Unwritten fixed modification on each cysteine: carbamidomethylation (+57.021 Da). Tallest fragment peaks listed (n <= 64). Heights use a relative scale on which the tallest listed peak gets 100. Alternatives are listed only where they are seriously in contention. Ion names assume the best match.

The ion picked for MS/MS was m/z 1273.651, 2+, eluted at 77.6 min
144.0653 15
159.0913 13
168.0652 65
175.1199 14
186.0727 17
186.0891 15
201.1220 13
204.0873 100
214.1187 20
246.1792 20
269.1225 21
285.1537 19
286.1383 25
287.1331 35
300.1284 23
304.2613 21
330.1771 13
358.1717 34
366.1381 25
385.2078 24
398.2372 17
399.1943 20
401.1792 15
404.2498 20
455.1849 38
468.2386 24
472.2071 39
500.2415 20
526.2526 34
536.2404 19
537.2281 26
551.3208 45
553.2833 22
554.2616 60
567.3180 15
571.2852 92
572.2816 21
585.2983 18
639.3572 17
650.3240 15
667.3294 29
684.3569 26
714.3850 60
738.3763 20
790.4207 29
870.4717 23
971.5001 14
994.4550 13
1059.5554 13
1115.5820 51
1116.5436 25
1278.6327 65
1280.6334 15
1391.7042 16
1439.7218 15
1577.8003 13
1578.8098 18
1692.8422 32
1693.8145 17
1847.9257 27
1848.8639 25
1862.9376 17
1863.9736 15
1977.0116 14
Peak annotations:
- y2, 246.1792
- y4, 404.2498
- y5, 551.3208
- y6, 714.3850
- y8, 870.4717
- y11, 1115.5820
- y12, 1278.6327
- y13, 1391.7042
- y14, 1577.8003
- y15, 1692.8422
- y17, 1862.9376
- b3, 287.1331
- b4, 358.1717
- b5, 472.2071
- b6, 571.2852
- b7, 684.3569
- b3-H2O, 269.1225
- b5-NH3, 455.1849
- b6-H2O, 553.2833
- b6-NH3, 554.2616
- b7-NH3, 667.3294
- b8-NH3, 738.3763
- a4, 330.1771
- int NA, 186.0891
- int NV, 214.1187
- int ANV, 285.1537
- int AVD, 286.1383
- int NAN, 300.1284
- int ANVI, 398.2372
- int VDW, 401.1792
- imm. W, 159.0913
- y14 iso1, 1578.8098
Sequence: ATNANVIAVDWIYGSTGVYFSAVK - 99%
Modified residues: none | Elemental formula: C118H176N28O35 | Bond coverage: 15 of 23 | From protein: Phospholipase A1 member A (PLA1A, Q53H76) | Measured neutral mass: 2545.287 Da

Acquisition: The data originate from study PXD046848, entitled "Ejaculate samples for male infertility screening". This one is from Homo sapiens. The sample: material: seminal plasma; clinical group: healthy normozoospermic fertile. Digestion protease: trypsin. The spectra were recorded on Q Exactive HF.